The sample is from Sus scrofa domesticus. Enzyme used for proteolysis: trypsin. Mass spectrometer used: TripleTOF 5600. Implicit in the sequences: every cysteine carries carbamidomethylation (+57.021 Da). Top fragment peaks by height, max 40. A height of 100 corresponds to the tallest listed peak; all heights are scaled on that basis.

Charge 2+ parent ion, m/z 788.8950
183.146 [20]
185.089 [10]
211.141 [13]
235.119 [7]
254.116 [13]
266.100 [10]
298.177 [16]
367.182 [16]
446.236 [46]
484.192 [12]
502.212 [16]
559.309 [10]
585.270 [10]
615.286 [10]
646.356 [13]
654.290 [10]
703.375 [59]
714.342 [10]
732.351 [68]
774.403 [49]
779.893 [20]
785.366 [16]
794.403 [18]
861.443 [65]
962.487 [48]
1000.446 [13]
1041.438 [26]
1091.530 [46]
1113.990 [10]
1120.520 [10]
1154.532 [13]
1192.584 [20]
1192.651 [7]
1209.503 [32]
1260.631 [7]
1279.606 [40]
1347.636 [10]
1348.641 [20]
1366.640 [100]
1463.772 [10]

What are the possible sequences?
1) LPSSTETSAGSLPSSR 0.99

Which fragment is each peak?
* 1366.640 = y14
* 732.351 = y15^2+
* 861.443 = y9
* 703.375 = y7
* 774.403 = y8
* 962.487 = y10
* 446.236 = y4
* 1091.530 = y11
* 1279.606 = y13
* 183.146 = a2
* 779.893 = prec-H2O^2+
* 1348.641 = y14-H2O
* 1192.584 = y12
* 298.177 = b3
* 502.212 = internal PSSTE
* 785.366 = b8-H2O
* 211.141 = b2
* 646.356 = y6
* 1000.446 = b11-H2O
* 559.309 = y5
* 615.286 = b6

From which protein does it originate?
Golgi associated RAB2 interactor 1A (GARIN1A, A0A8D0XTL6), residues 188 to 203.